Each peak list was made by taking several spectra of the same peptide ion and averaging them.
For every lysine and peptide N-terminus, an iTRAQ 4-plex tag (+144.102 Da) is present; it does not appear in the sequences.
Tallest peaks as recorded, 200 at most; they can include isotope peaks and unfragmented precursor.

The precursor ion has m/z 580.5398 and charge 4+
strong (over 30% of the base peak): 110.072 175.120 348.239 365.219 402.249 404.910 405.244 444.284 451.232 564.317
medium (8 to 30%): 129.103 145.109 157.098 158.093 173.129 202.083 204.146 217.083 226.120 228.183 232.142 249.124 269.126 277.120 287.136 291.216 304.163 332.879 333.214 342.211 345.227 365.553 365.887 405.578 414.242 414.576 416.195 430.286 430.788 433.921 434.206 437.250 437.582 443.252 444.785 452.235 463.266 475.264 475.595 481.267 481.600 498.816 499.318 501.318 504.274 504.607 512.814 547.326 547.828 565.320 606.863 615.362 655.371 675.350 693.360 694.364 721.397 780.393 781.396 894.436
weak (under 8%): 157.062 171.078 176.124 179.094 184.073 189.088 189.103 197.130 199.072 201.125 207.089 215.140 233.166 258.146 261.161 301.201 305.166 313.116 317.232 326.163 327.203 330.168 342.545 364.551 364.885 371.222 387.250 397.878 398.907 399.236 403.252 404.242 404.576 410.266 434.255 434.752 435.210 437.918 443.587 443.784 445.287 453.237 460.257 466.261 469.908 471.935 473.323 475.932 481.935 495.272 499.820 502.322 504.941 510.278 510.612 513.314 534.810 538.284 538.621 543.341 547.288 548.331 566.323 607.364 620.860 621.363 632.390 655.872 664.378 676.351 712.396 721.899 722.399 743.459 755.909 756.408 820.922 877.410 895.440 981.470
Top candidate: SIGVNKHS[Phospho]FSNSEIFER
Probability: 99%
Formula: C93[13C]6H156N27[15N]2O33P
Monoisotopic mass: 2318.1300 Da
Intensity explained: 54%
Source protein: Merozoite surface protein P38 (PFS38, Q8I423)
Protein positions: 305-321
Order not fixed by the main ion series: none
Annotation:
* 110.072 = H immonium
* 129.103 = int(GV-CO)
* 145.109 = tag ion
* 157.098 = int(GV)
* 158.093 = y1-NH3
* 175.120 = y1
* 176.124 = y1 isotope
* 184.073 = int(SN-H2O)
* 189.088 = int(SE-CO)
* 199.072 = int(SE-H2O)
* 202.083 = int(SN)
* 204.146 = a1
* 217.083 = int(SE)
* 226.120 = y3^2
* 232.142 = b1
* 233.166 = int(IF-CO)
* 249.124 = int(FE-CO)
* 261.161 = int(IF)
* 277.120 = int(FE)
* 287.136 = y2-NH3
* 304.163 = y2
* 305.166 = y2 isotope
* 317.232 = a2
* 330.168 = int(SEI)
* 342.211 = b7^3
* 342.545 = b7^3 isotope
* 345.227 = b2
* 387.250 = int(NK)
* 397.878 = b8^3
* 402.249 = b3
* 403.252 = b3 isotope
* 410.266 = int(KH)
* 434.206 = y3-NH3
* 435.210 = y3-NH3 isotope
* 444.284 = b6^2
* 444.785 = b6^2 isotope
* 445.287 = b6^2 2nd isotope
* 451.232 = y3
* 452.235 = y3 isotope
* 453.237 = y3 2nd isotope
* 473.323 = a4
* 501.318 = b4
* 502.322 = b4 isotope
* 512.814 = b7^2
* 513.314 = b7^2 isotope
* 543.341 = int(GVNK)
* 547.288 = y4-NH3
* 547.326 = b8-H3PO4^2
* 547.828 = b8-H3PO4^2 isotope
* 548.331 = b8-H3PO4^2 2nd isotope
* 564.317 = y4
* 565.320 = y4 isotope
* 566.323 = y4 2nd isotope
* 615.362 = b5
* 620.860 = b9-H3PO4^2
* 621.363 = b9-H3PO4^2 isotope
* 664.378 = b10-H3PO4^2
* 675.350 = y5-H2O
* 676.351 = y5-H2O isotope
* 693.360 = y5
* 694.364 = y5 isotope
* 721.397 = b11-H3PO4^2
* 721.899 = b11-H3PO4^2 isotope
* 722.399 = b11-H3PO4^2 2nd isotope
* 780.393 = y6
* 781.396 = y6 isotope
* 877.410 = y7-NH3
* 894.436 = y7
* 895.440 = y7 isotope
* 981.470 = y8

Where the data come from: The sample was obtained from Plasmodium falciparum. MS2 fragmentation method: HCD.